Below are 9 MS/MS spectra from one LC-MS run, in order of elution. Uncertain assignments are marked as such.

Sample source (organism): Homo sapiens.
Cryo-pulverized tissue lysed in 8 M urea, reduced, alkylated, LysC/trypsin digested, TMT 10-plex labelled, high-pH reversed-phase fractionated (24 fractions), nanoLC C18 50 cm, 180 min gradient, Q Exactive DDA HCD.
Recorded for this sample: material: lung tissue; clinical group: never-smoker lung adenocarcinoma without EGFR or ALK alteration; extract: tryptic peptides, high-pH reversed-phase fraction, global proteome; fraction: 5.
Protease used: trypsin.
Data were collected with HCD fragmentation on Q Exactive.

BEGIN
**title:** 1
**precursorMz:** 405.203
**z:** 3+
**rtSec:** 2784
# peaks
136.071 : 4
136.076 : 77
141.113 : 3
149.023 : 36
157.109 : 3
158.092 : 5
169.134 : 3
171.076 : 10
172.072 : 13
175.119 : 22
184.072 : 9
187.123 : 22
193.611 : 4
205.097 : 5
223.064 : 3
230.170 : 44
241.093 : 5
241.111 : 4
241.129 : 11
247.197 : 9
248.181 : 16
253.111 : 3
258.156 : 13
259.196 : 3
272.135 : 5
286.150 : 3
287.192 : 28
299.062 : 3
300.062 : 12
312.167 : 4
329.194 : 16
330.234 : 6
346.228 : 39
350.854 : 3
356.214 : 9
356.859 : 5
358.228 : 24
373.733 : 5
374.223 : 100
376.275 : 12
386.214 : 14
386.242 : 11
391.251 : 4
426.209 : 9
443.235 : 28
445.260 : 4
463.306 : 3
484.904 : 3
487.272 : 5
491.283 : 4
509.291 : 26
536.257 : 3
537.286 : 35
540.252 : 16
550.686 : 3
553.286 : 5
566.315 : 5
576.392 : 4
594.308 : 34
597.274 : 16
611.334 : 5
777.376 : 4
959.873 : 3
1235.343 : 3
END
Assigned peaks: none
Best hit: unassigned

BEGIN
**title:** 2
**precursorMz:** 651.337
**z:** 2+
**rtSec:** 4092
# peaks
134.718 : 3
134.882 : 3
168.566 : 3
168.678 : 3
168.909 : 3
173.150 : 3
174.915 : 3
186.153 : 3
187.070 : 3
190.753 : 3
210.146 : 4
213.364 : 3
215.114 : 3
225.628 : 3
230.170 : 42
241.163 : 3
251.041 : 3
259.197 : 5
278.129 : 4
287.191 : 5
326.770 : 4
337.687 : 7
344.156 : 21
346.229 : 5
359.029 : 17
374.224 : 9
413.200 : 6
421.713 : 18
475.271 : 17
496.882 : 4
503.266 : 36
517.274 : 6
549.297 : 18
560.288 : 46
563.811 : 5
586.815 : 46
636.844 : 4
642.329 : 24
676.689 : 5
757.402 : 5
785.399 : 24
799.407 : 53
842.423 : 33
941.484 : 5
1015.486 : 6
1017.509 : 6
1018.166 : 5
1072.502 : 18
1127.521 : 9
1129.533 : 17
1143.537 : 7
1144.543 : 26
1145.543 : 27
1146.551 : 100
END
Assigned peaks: none
Best hit: unassigned

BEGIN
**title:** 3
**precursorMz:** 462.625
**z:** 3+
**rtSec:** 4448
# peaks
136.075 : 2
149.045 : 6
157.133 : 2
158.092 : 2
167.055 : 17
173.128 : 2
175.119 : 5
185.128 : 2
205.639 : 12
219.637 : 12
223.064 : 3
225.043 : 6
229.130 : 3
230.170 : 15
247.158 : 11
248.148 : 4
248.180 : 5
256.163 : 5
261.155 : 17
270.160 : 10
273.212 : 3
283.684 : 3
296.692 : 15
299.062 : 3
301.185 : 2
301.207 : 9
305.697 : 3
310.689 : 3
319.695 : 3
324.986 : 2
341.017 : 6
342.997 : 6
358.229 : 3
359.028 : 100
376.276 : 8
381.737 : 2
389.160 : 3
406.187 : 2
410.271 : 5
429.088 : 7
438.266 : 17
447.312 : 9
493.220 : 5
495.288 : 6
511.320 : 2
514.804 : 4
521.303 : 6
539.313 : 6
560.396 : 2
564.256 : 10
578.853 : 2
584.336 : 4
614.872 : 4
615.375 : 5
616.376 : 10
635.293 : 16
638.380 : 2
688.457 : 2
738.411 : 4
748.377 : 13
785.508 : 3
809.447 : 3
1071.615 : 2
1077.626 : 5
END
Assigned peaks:
| m/z | ion |
|---|---|
| 230.170 | whole tag |
| 301.185 | b3^2+ |
| 358.229 | b1 |
| 376.276 | y1 |
| 447.312 | y2 |
| 560.396 | y3 |
| 584.336 | b3-NH3 |
| 688.457 | y5 |
| 738.411 | b5-NH3 |
| 785.508 | y6 |
| 809.447 | b6-NH3 |
Best hit: [TMT6plex]-QSRPGALAK[TMT6plex] - 0.90
Bond coverage: 6 of 8 | Protein: cGMP-inhibited 3',5'-cyclic phosphodiesterase 3A (PDE3A, Q14432) | Residues: 510-518
Probably mixed in: [TMT6plex]-AHTVLAASC[Carbamidomethyl]AR, charge 3, m/z 462.59; its peaks: y1 175.119, y3 406.187, b2 438.266, y4 493.220, b3 539.313, y5 564.256, y6 635.293, b4 638.380, y7 748.377

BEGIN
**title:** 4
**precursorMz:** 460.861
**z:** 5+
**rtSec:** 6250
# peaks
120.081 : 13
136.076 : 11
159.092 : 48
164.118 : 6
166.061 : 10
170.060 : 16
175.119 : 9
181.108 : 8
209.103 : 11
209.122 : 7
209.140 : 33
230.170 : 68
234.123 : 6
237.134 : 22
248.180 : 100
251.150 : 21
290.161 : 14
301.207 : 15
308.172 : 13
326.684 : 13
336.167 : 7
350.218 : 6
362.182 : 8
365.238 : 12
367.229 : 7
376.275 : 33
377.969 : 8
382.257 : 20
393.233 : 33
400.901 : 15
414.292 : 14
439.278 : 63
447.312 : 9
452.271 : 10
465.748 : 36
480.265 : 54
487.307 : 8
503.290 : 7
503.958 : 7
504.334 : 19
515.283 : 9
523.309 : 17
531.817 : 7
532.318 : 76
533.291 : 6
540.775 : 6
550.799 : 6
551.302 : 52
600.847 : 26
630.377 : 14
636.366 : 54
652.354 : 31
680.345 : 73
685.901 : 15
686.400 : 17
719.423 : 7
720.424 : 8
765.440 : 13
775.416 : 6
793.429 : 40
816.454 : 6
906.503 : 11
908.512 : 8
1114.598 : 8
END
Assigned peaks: none
Best hit: none found

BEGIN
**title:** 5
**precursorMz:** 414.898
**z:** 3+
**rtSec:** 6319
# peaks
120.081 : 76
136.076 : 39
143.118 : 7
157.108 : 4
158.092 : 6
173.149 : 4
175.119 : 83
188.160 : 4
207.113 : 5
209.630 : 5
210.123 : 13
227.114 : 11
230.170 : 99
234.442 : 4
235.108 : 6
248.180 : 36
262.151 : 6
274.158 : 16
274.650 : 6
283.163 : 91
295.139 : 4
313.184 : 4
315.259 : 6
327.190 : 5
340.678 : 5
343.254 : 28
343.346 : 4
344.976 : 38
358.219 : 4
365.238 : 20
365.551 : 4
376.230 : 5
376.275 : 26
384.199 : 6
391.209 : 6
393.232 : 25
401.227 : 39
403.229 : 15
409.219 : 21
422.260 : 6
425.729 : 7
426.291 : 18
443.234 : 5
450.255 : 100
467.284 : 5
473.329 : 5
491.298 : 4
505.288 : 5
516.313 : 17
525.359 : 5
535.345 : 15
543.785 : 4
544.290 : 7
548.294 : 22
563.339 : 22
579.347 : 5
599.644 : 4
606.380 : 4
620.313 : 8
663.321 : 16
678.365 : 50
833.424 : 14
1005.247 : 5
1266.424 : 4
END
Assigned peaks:
| m/z | ion |
|---|---|
| 120.081 | imm F |
| 136.076 | imm Y |
| 157.108 | y1-H2O |
| 158.092 | y1-NH3 |
| 175.119 | y1 |
| 207.113 | int(FS-CO) |
| 209.630 | y3^2+ |
| 230.170 | whole tag |
| 235.108 | int(FS) |
| 274.158 | y4-H2O^2+ |
| 274.650 | y4-NH3^2+ |
| 283.163 | y4^2+ |
| 340.678 | y5^2+ |
| 365.238 | a1 |
| 391.209 | int(FSR) |
| 393.232 | b1 |
| 401.227 | y3-NH3 |
| 409.219 | parent-NH3^3+ |
| 422.260 | a2 |
| 425.729 | y7^2+ |
| 450.255 | b2 |
| 535.345 | a3 |
| 548.294 | y4-NH3 |
| 563.339 | b3 |
| 663.321 | y5-NH3 |
| 678.365 | b4 |
| 833.424 | y7-NH3 |
Best hit: [TMT6plex]-YGIDFSRR - 0.95
Bond coverage: 6 of 7 | Protein: Protein Wnt-7b (WNT7B, P56706) | Residues: 158-165

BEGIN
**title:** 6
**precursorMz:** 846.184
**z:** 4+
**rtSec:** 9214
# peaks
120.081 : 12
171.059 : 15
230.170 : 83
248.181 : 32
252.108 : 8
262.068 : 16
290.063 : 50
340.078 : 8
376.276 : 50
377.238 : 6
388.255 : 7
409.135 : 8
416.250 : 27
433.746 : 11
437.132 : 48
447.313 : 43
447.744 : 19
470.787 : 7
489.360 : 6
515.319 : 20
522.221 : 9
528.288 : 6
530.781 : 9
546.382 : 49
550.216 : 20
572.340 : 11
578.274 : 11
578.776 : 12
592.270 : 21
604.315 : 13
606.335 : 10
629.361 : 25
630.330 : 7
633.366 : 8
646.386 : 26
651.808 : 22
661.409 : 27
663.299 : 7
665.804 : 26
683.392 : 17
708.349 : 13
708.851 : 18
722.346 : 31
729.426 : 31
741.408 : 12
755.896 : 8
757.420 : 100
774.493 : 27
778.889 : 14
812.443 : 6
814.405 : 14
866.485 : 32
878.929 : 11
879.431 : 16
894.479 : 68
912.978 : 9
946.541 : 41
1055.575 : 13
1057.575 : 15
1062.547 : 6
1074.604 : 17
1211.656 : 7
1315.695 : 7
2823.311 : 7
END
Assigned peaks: none
Best hit: unassigned

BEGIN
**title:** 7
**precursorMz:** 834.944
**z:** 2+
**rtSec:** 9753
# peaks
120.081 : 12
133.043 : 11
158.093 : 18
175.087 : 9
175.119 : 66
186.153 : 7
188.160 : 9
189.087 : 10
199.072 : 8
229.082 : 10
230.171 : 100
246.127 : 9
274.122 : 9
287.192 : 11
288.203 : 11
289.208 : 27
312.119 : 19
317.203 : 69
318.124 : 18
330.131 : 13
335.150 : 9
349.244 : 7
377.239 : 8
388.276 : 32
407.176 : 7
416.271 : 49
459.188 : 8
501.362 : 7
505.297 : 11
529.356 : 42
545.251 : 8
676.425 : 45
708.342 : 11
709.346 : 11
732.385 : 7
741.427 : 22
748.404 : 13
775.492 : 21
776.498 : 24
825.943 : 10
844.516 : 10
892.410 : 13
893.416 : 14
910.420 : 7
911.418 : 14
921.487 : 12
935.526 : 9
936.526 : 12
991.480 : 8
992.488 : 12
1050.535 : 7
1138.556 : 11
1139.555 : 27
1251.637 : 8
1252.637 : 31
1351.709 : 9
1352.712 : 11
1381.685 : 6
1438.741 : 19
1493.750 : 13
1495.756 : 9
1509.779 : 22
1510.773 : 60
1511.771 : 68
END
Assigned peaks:
| m/z | ion |
|---|---|
| 120.081 | imm F |
| 158.093 | y1-NH3 |
| 175.119 | y1 |
| 230.171 | whole tag |
| 288.203 | y2 |
| 349.244 | a1 |
| 377.239 | b1 |
| 505.297 | b2 |
| 748.404 | y6 |
| 825.943 | parent-H2O^2+ |
| 921.487 | b6 |
| 1050.535 | b7 |
| 1381.685 | b10 |
Best hit: [TMT6plex]-FQLTSDEMSLLR - 0.80

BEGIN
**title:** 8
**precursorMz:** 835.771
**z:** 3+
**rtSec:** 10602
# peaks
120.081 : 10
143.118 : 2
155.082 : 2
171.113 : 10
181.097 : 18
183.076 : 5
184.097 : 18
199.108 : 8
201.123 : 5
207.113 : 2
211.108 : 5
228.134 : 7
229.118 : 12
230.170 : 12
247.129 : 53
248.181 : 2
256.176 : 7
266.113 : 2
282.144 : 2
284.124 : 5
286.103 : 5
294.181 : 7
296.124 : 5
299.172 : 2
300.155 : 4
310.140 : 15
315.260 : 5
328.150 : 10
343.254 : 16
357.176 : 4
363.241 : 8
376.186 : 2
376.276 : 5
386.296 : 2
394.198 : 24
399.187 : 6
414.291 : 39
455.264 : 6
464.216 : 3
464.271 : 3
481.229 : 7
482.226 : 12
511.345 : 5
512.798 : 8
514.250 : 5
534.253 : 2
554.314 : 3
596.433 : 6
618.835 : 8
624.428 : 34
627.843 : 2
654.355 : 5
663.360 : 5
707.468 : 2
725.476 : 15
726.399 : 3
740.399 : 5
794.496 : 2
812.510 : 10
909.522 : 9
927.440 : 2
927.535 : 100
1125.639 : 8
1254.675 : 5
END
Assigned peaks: none
Best hit: unassigned

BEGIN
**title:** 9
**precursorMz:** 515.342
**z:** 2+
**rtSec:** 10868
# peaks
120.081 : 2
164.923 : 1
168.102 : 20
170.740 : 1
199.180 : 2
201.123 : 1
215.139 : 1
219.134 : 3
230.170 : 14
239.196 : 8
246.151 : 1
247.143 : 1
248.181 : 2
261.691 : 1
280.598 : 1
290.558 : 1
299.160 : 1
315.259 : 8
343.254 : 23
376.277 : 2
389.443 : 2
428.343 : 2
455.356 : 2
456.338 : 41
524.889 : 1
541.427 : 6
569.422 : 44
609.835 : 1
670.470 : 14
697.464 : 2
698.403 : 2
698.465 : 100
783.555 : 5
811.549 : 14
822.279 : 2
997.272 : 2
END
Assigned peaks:
| m/z | ion |
|---|---|
| 201.123 | y2-H2O |
| 219.134 | y2 |
| 230.170 | whole tag |
| 315.259 | a1 |
| 343.254 | b1 |
| 428.343 | a2 |
| 456.338 | b2 |
| 541.427 | a3 |
| 569.422 | b3 |
| 670.470 | a4 |
| 698.465 | b4 |
| 783.555 | a5 |
| 811.549 | b5 |
Best hit: [TMT6plex]-IILELLS - 0.40; or [TMT6plex]-LLLELLS - 0.10